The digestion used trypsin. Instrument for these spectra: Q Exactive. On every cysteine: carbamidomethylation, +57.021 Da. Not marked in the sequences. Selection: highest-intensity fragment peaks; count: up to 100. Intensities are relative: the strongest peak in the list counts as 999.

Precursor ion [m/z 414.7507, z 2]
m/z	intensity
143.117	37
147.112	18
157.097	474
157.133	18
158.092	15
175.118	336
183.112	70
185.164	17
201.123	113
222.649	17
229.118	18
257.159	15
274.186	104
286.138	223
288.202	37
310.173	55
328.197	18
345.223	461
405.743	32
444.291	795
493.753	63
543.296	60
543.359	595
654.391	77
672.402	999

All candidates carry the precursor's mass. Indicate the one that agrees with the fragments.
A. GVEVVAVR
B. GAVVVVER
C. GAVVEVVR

Pick A, GVEVVAVR. b and y ions matched: 9 for A, 2 for B and 3 for C.

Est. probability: 99%
Peak annotations: y6 (672.402) | y4 (444.291) | y5 (543.359) | b2 (157.097) | y3 (345.223) | y1 (175.118) | b3 (286.138) | internal VE-CO (201.123) | y2 (274.186) | prec-H2O++ (405.743) | internal VE (229.118) | y3-NH3 (328.197) | y4++ (222.649) | y2-NH3 (257.159) | y1-NH3 (158.092)